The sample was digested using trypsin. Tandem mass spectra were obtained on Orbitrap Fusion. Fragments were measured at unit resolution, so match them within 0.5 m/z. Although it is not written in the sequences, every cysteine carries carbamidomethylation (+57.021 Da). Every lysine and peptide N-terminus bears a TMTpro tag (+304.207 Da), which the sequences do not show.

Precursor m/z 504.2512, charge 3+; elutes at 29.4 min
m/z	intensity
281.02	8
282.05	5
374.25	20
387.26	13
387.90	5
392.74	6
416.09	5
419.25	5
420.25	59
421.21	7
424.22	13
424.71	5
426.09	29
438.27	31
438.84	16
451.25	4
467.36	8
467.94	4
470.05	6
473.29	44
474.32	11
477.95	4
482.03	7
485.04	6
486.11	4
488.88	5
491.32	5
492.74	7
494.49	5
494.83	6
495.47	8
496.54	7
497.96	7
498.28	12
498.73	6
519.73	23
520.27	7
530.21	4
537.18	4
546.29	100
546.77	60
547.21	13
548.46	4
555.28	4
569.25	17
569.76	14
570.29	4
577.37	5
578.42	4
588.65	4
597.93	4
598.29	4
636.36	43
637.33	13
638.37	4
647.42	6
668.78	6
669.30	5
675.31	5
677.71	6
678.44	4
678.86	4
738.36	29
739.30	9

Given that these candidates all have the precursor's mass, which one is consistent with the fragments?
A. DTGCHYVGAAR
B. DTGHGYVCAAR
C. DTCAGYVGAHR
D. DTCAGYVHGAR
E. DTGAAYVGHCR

(A)

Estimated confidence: secure
Fragment matches: 374.25 y4+, 473.29 y5+, 636.36 y6+, 387.26 y7++, 546.29 y10++, 420.25 b1+, 738.36 b4+, 438.27 b5++, 519.73 b6++, 569.25 b7++, 498.28 p-H2O+++, 421.21 b1+ isotope, 474.32 y5+ isotope, 637.33 y6+ isotope, 739.30 b4+ isotope